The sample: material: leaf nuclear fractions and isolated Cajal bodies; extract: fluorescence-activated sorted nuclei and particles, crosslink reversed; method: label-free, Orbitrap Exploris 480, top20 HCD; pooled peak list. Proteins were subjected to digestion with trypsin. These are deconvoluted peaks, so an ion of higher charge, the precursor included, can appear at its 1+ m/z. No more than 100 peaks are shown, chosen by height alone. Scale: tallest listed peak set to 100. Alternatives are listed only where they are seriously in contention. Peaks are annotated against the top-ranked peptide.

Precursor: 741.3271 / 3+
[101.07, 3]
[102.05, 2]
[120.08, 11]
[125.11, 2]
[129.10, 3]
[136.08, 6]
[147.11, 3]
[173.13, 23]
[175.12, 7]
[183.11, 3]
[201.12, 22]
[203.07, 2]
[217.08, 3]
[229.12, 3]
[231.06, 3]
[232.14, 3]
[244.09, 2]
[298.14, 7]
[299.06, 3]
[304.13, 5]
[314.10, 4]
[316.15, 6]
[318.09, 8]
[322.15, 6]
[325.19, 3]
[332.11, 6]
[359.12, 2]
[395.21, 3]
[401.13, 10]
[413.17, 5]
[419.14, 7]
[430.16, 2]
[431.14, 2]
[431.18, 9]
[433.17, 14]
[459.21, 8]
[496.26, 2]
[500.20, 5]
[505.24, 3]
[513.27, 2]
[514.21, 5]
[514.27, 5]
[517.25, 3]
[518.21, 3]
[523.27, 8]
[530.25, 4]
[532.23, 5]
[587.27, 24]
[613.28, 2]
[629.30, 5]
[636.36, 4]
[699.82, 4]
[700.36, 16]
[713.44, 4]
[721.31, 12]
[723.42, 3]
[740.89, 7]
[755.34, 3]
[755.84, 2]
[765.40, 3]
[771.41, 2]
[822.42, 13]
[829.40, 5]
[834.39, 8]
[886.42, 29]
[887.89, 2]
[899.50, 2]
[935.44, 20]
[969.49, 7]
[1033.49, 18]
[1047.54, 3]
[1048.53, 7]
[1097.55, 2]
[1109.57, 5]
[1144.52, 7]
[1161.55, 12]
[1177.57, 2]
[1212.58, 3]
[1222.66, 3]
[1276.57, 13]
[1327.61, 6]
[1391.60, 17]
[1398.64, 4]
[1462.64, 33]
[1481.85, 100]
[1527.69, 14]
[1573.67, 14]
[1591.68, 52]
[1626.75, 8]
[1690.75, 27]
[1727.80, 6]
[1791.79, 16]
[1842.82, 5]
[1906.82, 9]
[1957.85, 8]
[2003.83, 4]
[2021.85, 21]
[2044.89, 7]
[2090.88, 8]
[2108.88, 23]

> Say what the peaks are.
175.12  y1 +R
322.15  y2 +M[Oxidation]
459.21  y3 +H
530.25  y4 +A
587.27  y5 +G
700.36  y6 +L
829.40  y7 +E
886.42  y8 +G
1033.49  y9 +F
517.25  y9^2
1161.55  y10 +Q
1276.57  y11 +D
1391.60  y12 +D
1462.64  y13 +A
1591.68  y14 +E
1690.75  y15 +V
1791.79  y16 +T
1906.82  y17 +D
2021.85  y18 +D
2108.88  y19 +S
201.12  b2 +LS
316.15  b3 +D
431.18  b4 +D
532.23  b5 +T
395.21  y3-CH4SO
523.27  y5-CH4SO
636.36  y6-CH4SO
765.40  y7-CH4SO
822.42  y8-CH4SO
969.49  y9-CH4SO
1097.55  y10-CH4SO
1144.52  y10-NH3
1212.58  y11-CH4SO
1327.61  y12-CH4SO
1398.64  y13-CH4SO
1527.69  y14-CH4SO
1573.67  y14-H2O
1626.75  y15-CH4SO
1727.80  y16-CH4SO
887.89  y16-NH3^2
1842.82  y17-CH4SO
1957.85  y18-CH4SO
2003.83  y18-H2O
2044.89  y19-CH4SO
2090.88  y19-H2O
183.11  b2-H2O
298.14  b3-H2O
413.17  b4-H2O
514.21  b5-H2O
613.28  b6-H2O
173.13  a2
203.07  int(SD)
217.08  int(DT)
229.12  int(VE)
231.06  int(DD)
244.09  int(DQ)
314.10  int(DDT-H2O)
318.09  int(SDD)
332.11  int(DDT)
359.12  int(DDQ)
419.14  int(SDDT)
430.16  int(ADDQ)
431.14  int(EADD)
101.07  Imm-Q
102.05  Imm-E
120.08  Imm-F

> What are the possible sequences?
LSDDTVEADDQFGELGAHM[Oxidation]R (high, 99%)

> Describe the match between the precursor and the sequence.
The calculated m/z comes out at 741.3271, for an error of +0.1 ppm.

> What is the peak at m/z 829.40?
At m/z 829.40: y7, corresponding to the last 7 residues (ELGAHMR), charge 1+.

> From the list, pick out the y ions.
y1, y2, y3, y4, y5, y6, y7, y8, y9, y10, y11, y12, y13, y14, y15, y16, y17, y18 and y19.